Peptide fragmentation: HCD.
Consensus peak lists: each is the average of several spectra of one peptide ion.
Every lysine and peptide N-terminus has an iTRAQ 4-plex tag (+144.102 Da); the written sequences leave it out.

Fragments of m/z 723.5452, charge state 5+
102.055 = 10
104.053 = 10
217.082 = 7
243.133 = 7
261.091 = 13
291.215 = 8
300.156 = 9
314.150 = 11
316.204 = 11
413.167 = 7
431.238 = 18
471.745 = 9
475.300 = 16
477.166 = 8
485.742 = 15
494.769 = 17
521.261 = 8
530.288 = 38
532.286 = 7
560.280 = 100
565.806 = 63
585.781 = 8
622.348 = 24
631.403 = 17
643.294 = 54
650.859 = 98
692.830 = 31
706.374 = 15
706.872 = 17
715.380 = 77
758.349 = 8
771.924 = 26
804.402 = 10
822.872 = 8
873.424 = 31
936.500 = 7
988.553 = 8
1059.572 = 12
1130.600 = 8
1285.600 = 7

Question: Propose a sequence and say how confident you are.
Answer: ASQEPFS[Phospho]PAEDVMETDLLEGLAANQDRPSK
ID confidence: confident, 99%
Not ruled out: none

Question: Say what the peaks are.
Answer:
imm E 102.055
imm M 104.053
internal TD 217.082
internal LE 243.133
internal ME 261.091
y1 291.215
internal LEG 300.156
internal ANQ 314.150
y4++ 316.204
internal PAED 413.167
b3 431.238
y3 475.300
internal METD 477.166
y7++ 494.769
y8++ 530.288
a4 532.286
b4 560.280
y9++ 565.806
y10++ 622.348
y4 631.403
y11++ 650.859
y12-H2O++ 706.374
y12-NH3++ 706.872
y12++ 715.380
y13++ 771.924
b6 804.402
b7-H3PO4 873.424
y16++ 936.500
y8 1059.572
y9 1130.600